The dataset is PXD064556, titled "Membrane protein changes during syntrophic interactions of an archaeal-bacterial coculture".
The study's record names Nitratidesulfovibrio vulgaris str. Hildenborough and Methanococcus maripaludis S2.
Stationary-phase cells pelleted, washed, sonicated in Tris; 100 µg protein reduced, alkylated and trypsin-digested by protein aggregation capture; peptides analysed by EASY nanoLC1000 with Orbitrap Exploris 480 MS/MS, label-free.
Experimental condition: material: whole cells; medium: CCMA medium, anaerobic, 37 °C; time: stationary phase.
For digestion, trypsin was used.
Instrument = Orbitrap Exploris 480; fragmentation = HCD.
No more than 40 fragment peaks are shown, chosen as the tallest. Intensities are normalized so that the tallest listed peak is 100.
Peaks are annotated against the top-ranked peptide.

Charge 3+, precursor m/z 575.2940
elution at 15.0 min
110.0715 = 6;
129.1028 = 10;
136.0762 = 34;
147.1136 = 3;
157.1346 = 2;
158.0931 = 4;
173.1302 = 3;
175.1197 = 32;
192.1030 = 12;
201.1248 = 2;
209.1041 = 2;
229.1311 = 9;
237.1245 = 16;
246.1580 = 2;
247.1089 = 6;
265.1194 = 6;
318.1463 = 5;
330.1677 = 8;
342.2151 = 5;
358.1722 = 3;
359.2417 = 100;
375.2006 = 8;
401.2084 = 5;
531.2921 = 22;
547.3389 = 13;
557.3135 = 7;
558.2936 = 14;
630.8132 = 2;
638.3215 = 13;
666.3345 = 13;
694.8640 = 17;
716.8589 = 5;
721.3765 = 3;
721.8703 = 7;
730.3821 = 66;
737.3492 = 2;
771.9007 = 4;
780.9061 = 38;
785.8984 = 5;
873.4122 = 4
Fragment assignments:
y1-H2O 129.1028
imm Y 136.0762
y1 147.1136
LS-CO internal 173.1302
LS internal 201.1248
a2 237.1245
b2-H2O 247.1089
b2 265.1194
b3-H2O 318.1463
y10²⁺ 638.3215
y11²⁺ 694.8640
y12-H2O²⁺ 721.3765
y12-NH3²⁺ 721.8703
y12²⁺ 730.3821
y13-H2O²⁺ 771.9007
y13²⁺ 780.9061
Putative IDs:
* YTALSLRDEEERNK (prob. 90%)
Mods: none | Explained intensity: 45% | Backbone bonds with an ion: 5 of 13 | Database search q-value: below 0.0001 | Taxon: Nitratidesulfovibrio vulgaris | Order taken from the database: S5-N13